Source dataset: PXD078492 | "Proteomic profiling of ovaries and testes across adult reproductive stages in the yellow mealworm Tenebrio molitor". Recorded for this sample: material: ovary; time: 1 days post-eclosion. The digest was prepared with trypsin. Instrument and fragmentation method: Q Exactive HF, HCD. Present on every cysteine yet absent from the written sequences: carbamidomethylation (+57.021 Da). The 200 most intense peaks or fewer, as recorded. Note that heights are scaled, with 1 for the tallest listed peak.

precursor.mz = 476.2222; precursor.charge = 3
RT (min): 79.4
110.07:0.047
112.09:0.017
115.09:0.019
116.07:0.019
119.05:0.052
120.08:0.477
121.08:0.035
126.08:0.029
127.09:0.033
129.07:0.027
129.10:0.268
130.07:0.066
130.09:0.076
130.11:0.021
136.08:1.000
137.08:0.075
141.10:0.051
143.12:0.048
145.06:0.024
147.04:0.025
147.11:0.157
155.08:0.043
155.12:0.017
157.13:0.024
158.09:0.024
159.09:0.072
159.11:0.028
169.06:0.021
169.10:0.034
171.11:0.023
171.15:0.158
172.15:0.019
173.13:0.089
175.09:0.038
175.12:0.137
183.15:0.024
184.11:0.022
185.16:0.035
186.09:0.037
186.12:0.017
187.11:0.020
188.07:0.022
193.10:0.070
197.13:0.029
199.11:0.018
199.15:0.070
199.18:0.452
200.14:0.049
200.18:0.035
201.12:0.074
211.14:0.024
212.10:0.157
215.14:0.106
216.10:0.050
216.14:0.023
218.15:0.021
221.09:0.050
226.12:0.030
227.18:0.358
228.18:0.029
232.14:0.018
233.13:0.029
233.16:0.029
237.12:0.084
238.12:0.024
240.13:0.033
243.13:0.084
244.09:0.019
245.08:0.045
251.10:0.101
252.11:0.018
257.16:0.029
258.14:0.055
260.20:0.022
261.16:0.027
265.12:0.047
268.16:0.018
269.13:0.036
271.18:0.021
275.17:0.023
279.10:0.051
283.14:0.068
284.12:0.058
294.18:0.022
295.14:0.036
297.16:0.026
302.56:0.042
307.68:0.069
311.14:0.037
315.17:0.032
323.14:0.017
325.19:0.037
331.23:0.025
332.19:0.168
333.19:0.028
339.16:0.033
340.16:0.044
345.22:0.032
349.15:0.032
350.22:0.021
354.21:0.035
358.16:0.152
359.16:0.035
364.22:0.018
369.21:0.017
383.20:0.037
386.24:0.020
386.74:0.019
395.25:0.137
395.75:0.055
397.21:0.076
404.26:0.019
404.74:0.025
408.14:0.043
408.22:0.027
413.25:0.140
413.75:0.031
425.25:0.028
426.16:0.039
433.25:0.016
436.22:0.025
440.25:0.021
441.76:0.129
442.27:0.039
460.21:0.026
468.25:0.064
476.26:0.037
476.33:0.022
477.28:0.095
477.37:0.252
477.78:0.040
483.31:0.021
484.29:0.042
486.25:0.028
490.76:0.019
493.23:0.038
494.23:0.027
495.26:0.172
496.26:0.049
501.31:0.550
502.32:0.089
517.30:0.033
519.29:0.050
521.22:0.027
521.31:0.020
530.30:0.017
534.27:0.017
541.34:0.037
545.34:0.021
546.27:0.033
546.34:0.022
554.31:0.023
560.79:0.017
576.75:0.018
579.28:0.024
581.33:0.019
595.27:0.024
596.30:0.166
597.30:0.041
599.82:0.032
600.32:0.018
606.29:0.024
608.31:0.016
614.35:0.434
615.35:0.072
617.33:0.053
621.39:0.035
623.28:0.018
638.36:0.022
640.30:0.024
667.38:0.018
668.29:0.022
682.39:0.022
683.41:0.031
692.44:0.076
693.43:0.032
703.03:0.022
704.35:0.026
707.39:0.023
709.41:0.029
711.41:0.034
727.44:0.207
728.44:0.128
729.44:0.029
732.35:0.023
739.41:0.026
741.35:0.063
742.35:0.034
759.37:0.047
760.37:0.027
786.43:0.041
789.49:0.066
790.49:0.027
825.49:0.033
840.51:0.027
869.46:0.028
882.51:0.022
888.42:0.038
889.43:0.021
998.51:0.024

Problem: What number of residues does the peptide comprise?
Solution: The peptide has 11 residues.

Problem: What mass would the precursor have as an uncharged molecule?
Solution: Using (m/z − 1.00728) × 3, the mass is 1425.645 Da.

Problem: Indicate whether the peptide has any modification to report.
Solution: Modifications to report: none.

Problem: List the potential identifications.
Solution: LEDYFYTYGQK (99%)

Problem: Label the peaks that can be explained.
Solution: 136.08 -> Imm-Y | 120.08 -> Imm-F | 129.10 -> y1-18 | 495.26 -> y4 | 332.19 -> y3 | 596.30 -> y5 | 147.11 -> y1 | 358.16 -> b3 | 215.14 -> a2 | 243.13 -> b2 | 130.09 -> y1-17 | 137.08 -> Imm-Y isotope | 741.35 -> y6-18 | 258.14 -> y2-17 | 496.26 -> y4 isotope | 759.37 -> y6 | 408.14 -> int EDY | 597.30 -> y5 isotope | 426.16 -> int DYF | 493.23 -> a4 | 888.42 -> y7-18 | 359.16 -> b3 isotope | 121.08 -> Imm-F isotope | 742.35 -> y6-17 | 315.17 -> y3-17 | 349.15 -> int YGQ | 257.16 -> y2-18 | 333.19 -> y3 isotope | 760.37 -> y6 isotope | 521.22 -> b4 | 640.30 -> a5 | 275.17 -> y2 | 668.29 -> b5 | 889.43 -> y7-18 isotope | 130.11 -> y1-18 isotope

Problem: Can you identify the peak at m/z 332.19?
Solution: Assignment for m/z 332.19: y3, i.e. the last 3 residues (GQK), charge 1+.

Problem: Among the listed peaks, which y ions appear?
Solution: y1, y2, y3, y4, y5 and y6.